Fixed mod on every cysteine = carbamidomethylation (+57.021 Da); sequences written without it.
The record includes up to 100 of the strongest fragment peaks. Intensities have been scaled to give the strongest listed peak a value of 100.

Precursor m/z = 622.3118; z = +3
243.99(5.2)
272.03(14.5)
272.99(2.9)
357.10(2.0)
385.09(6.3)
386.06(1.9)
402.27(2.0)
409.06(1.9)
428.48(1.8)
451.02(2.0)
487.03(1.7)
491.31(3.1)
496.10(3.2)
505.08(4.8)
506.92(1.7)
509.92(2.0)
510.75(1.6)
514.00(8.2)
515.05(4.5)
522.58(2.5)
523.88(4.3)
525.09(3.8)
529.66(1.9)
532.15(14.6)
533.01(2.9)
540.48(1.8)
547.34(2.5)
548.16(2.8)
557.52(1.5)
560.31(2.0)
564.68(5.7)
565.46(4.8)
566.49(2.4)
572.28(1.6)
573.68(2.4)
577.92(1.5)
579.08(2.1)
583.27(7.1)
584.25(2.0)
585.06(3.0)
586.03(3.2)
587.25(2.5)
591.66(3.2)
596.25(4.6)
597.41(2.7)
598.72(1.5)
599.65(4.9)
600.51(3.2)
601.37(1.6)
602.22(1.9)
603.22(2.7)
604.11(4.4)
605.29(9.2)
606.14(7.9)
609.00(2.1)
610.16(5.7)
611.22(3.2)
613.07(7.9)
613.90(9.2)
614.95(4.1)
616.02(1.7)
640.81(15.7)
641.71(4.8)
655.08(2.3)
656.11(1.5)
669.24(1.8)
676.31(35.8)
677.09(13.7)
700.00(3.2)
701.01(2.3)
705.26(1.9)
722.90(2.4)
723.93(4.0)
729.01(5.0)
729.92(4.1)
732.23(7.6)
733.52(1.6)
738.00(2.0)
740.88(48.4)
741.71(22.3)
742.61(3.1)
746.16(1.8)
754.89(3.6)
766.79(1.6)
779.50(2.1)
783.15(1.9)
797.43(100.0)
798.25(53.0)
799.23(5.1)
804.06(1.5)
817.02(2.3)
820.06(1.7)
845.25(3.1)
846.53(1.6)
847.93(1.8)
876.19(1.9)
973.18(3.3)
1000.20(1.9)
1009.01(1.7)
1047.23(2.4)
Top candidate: DGVLEADRPEQGFYIR, confident
Error: +1.1 ppm
Share of listed intensity explained: 42%
Cleavages seen: 5 of 15
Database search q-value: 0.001
Observed mass: 1863.914 Da
Order taken from the database: D1-V3, R8-R16
Identified fragments: y9++ = 583.27 | y10++ = 640.81 | y11++ = 676.31 | y12++ = 740.88 | y13++ = 797.43 | y13+++ = 532.15 | b3+ = 272.03 | b4+ = 385.09 | b5+ = 514.00 | b6+ = 585.06 | b4+ isotope = 386.06

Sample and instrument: Enzyme: trypsin. Fragmentation was done with CID. Fragment tolerance: 0.5 m/z.